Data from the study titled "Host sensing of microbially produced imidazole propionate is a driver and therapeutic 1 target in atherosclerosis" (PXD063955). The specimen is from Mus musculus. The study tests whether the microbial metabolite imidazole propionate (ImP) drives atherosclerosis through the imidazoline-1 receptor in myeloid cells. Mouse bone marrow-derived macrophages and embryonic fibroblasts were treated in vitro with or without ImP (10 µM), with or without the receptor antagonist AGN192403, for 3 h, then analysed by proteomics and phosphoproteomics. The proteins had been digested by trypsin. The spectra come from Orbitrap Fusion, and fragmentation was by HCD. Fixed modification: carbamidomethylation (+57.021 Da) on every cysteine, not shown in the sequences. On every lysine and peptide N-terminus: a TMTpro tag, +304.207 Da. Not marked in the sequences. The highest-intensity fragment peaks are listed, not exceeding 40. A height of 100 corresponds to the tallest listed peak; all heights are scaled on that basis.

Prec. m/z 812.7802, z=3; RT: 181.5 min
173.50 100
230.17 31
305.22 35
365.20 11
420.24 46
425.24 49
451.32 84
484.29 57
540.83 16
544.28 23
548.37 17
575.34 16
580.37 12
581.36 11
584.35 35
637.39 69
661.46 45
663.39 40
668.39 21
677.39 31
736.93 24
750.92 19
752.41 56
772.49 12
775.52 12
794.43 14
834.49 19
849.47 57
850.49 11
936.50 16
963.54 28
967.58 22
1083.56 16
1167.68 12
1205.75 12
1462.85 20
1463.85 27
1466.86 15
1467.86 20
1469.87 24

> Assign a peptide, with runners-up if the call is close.
DKDISWFSPN[Deamidated]GEK (confidence 99%)

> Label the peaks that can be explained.
451.32  y1
637.39  y3
849.47  y5
484.29  b3++
752.41  y4
425.24  y5++
420.24  b1
305.22  tag ion
584.35  b5++
677.39  b6++
967.58  b3
668.39  b6-H2O++
750.92  b7++
540.83  b4++
1083.56  y7
575.34  b5-H2O++
936.50  y6
794.43  b8++
580.37  y2

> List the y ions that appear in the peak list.
y1, y2, y3, y4, y5, y6 and y7.